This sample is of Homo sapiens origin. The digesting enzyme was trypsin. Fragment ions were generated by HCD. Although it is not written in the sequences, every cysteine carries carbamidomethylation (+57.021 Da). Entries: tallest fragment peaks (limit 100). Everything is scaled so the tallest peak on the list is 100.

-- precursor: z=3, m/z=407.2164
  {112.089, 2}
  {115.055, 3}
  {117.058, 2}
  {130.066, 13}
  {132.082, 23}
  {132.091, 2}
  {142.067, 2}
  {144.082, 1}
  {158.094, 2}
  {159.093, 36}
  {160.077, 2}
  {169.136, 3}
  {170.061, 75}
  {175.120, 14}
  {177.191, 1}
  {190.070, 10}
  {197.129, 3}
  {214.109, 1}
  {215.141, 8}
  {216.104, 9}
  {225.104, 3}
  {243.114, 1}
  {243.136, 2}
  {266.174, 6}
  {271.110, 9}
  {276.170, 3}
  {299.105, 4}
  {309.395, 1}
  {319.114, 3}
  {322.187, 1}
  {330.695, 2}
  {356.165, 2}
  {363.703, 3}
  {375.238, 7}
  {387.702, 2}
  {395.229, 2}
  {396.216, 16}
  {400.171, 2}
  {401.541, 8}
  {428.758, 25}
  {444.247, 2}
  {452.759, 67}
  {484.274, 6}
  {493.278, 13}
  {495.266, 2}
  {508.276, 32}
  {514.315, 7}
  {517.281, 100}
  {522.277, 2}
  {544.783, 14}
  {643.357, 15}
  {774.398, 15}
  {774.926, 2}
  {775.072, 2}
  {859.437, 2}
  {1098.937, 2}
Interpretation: WELMERVTR
Estimated confidence: 0.99
Modifications: none
Mass error: +7.7 ppm
Bonds covered: 8 of 8
Protein: E3 ubiquitin-protein ligase rififylin (RFFL, Q8WZ73)
Location: 276-284
Taxon: Homo sapiens
Precursor neutral mass: 1218.627 Da
Assigned peaks: 112.089 -> immonium R-NH3; 158.094 -> y1-NH3; 159.093 -> immonium W; 175.120 -> y1; 215.141 -> int EL-CO; 243.136 -> int EL; 266.174 -> y4 2+; 276.170 -> y2; 330.695 -> y5 2+; 375.238 -> y3; 387.702 -> y6-NH3 2+; 396.216 -> y6 2+; 401.541 -> p-NH3 3+; 444.247 -> y7-NH3 2+; 452.759 -> y7 2+; 508.276 -> y8-H2O 2+; 514.315 -> y4-NH3; 517.281 -> y8 2+; 643.357 -> y5-NH3; 774.398 -> y6-NH3